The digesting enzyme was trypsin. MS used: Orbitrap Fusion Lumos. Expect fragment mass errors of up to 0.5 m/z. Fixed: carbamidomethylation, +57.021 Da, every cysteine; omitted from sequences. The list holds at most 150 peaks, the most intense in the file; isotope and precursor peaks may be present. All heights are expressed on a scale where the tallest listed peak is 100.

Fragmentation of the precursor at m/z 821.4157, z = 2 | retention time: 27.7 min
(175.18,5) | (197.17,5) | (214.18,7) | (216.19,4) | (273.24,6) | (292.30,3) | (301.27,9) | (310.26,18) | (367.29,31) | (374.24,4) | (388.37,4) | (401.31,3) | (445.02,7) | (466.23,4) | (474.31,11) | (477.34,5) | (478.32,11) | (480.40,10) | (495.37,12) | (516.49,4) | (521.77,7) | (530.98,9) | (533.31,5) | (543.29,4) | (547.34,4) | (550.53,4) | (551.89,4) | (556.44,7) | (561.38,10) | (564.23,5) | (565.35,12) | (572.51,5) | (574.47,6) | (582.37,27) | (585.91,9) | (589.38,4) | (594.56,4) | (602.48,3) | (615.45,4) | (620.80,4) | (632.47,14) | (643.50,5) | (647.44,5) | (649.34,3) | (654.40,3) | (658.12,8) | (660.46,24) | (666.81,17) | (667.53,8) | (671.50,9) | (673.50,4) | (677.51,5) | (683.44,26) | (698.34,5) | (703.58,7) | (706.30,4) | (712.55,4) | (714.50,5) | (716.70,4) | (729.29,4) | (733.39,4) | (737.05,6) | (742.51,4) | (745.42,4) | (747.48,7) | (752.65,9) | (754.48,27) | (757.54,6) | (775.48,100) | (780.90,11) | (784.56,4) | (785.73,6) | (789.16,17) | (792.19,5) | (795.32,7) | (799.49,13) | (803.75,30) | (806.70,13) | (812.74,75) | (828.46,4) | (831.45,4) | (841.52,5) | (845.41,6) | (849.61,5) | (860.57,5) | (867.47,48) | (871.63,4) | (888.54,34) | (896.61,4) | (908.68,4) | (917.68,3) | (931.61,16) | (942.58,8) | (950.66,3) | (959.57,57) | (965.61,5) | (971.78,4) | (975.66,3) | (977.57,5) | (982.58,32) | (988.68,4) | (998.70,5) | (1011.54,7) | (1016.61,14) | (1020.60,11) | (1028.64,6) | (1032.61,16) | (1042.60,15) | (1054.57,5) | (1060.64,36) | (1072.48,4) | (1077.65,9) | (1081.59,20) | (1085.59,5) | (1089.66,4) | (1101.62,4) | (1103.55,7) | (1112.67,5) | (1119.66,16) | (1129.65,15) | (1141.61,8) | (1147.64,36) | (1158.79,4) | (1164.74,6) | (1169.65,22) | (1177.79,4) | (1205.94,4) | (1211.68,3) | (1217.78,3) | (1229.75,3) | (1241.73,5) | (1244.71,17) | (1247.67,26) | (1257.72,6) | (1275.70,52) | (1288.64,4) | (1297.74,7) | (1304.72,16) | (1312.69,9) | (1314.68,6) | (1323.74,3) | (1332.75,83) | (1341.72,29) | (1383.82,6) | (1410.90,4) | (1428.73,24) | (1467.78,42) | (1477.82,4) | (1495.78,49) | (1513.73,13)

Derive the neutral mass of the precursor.
Computed: 1640.817 Da. Method: (m/z − 1.00728) × 2.

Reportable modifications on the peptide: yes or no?
No reportable modification.

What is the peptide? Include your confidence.
GRSPYVDLATSQGYK
Match probability: 99%

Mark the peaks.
[(775.48, "b7"), (1332.75, "b13"), (812.74, "parent-H2O(2+)"), (959.57, "b9"), (1275.70, "b12"), (1495.78, "b14"), (867.47, "y8"), (1060.64, "b10"), (1147.64, "b11"), (888.54, "b8"), (982.58, "y9"), (367.29, "y3"), (1341.72, "y12"), (582.37, "y5"), (754.48, "y7"), (683.44, "y6"), (1428.73, "y13"), (660.46, "b6"), (1081.59, "y10"), (310.26, "y2"), (1244.71, "y11"), (1032.61, "a10"), (1304.72, "a13"), (931.61, "a9"), (1119.66, "a11"), (1042.60, "b10-H2O"), (1129.65, "b11-H2O"), (632.47, "a6"), (565.35, "y5-NH3"), (495.37, "y4"), (478.32, "y4-NH3"), (561.38, "b5"), (480.40, "b9(2+)"), (671.50, "y12(2+)"), (301.27, "b3"), (530.98, "b10(2+)"), (942.58, "b9-NH3"), (214.18, "b2"), (747.48, "a7"), (1314.68, "b13-H2O"), (273.24, "a3"), (1257.72, "b12-H2O"), (757.54, "b7-H2O"), (477.34, "y4-H2O"), (197.17, "b2-NH3"), (643.50, "b6-NH3"), (860.57, "a8"), (849.61, "y8-H2O"), (543.29, "b5-H2O"), (1477.82, "b14-H2O"), (1323.74, "y12-H2O"), (292.30, "y2-H2O")]

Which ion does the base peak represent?
mz=775.48; ion=b7; description=the first 7 residues (GRSPYVD), charge 1+

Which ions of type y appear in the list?
y2, y3, y4, y5, y6, y7, y8, y9, y10, y11, y12 and y13.

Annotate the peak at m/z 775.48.
The ion observed at m/z 775.48 is b7. It represents the first 7 residues (GRSPYVD), charge 1+.

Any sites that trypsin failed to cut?
1 missed: after R2.